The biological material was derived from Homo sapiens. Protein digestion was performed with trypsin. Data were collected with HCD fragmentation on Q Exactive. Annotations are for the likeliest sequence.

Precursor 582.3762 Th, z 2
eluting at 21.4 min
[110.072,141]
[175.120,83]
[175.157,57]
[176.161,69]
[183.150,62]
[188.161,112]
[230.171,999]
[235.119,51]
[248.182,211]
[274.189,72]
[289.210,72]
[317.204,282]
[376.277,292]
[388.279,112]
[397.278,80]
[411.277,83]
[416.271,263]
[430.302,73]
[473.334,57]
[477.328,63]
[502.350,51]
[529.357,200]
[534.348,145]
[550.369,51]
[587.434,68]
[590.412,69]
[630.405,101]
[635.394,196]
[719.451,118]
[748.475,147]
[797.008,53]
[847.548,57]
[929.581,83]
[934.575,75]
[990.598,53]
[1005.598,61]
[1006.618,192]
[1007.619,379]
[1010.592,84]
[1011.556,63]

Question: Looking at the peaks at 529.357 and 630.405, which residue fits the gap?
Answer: A residue mass of 101.048, that of threonine (T), matches the observed gap of 101.048.

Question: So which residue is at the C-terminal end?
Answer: That is lysine (K).

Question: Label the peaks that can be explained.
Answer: 376.277 -> y1 +K(tmt); 477.328 -> y2 +T; 534.348 -> y3 +G; 635.394 -> y4 +T; 748.475 -> y5 +L; 847.548 -> y6 +V; 317.204 -> b1 +(tmt)-S; 416.271 -> b2 +V; 529.357 -> b3 +L; 630.405 -> b4 +T; 289.210 -> a1; 388.279 -> a2; 230.171 -> intact tag

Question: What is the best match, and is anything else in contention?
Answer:
  (tmt)-SVLTGTK(tmt)	0.99